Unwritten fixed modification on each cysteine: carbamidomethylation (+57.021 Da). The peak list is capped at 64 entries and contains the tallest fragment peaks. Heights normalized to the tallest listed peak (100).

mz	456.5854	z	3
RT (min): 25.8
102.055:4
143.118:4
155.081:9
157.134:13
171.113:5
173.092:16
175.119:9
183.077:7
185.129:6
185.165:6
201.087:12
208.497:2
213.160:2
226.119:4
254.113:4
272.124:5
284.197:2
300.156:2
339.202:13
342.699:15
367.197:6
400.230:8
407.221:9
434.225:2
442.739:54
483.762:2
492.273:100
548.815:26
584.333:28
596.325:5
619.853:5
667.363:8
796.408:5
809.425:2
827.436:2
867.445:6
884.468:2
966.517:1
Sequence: EAAIVAEAGRPQR
Estimated probability: 99%
Other possibilities: n/a
PTMs: none; Formula: C57H98N20O19; Precursor mass error: +1.9 ppm; Explained intensity: 93%; Cleavages seen: 9 of 12; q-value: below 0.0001; From protein: Protein translocase subunit SecA (secA, A0A103QNP4); Position in protein: 490-502; Observed mass: 1366.734 Da; Order not shown by the fragments: A8-R10, P11-Q12
Peak assignments:
102.055 → a1
143.118 → int(VA-28)
157.134 → int(AI-28)
171.113 → int(VA)
173.092 → a2
175.119 → y1
183.077 → b2-18
185.129 → int(AI)
185.165 → int(IV-28)
201.087 → b2
213.160 → int(IV)
226.119 → int(PQ)
254.113 → b3-18
272.124 → b3
284.197 → int(AIV)
300.156 → int(VAE)
342.699 → y6^2
367.197 → b4-18
400.230 → y3
407.221 → y7^2
434.225 → y8-17^2
442.739 → y8^2
483.762 → y9-17^2
492.273 → y9^2
548.815 → y10^2
584.333 → y11^2
596.325 → y5-17
619.853 → y12^2
667.363 → y6-17
796.408 → y7-17
867.445 → y8-17
884.468 → y8
966.517 → y9-17

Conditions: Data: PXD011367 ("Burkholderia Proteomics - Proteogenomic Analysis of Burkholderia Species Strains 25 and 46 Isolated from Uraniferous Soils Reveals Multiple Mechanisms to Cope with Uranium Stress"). The sample is from Burkholderia sp. H5.7(2011). Sample details: strain: SRS-46; genome: SAMN08567954; material: cells; treatment: untreated (no uranium); dose: 0 µM uranium; time: 1 day; medium: 4 M medium with 0.04% yeast extract. Proteins were subjected to digestion with trypsin. Acquisition instrument: Q Exactive.